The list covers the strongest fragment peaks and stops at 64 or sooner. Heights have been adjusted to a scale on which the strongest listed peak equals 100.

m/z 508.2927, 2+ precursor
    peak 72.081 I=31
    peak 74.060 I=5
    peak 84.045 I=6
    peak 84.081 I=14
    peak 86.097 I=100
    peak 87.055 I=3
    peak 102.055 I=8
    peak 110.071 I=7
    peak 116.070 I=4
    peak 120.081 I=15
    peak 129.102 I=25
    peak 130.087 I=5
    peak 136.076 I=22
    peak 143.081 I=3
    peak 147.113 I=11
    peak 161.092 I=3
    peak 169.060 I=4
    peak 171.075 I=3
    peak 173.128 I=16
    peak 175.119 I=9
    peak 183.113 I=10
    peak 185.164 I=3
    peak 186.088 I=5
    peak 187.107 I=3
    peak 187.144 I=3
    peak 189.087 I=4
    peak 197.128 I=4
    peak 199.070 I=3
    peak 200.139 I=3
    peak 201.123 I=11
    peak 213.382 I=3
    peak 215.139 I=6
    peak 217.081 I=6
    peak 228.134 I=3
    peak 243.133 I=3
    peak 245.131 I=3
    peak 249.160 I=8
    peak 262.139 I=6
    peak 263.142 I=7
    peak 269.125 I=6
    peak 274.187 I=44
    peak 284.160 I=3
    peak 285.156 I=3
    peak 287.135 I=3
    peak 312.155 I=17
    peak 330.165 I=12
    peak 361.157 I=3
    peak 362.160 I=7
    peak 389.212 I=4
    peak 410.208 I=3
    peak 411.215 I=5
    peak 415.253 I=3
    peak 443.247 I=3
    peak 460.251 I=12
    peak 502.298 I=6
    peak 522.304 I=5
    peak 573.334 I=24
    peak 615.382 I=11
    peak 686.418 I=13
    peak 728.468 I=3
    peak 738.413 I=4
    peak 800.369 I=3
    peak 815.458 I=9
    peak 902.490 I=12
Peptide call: ISEIIADVR [0.99]
Elemental formula: C44H78N12O15
Mass error: -0.1 ppm
Bond coverage: 8 of 8
Source protein: Large ribosomal subunit protein bL21 (rplU, A0ABY0UZA4)
Order taken from the database: none
Marked peaks:
- 72.081: imm(V)
- 84.045: imm(E-H2O)
- 86.097: imm(L/I)
- 102.055: imm(E)
- 173.128: a2
- 175.119: y1
- 183.113: b2-H2O
- 189.087: int(SE-CO)
- 199.070: int(SE-H2O)
- 201.123: b2
- 215.139: int(EI-CO)
- 217.081: int(SE)
- 243.133: int(EI)
- 274.187: y2
- 312.155: b3-H2O
- 330.165: b3
- 389.212: y3
- 415.253: a4
- 443.247: b4
- 460.251: y4
- 573.334: y5
- 686.418: y6
- 815.458: y7
- 902.490: y8

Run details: The origin of the sample is Maribacter sp. MAR_2009_72. The digestion used trypsin. Data were collected with HCD fragmentation on Q Exactive HF.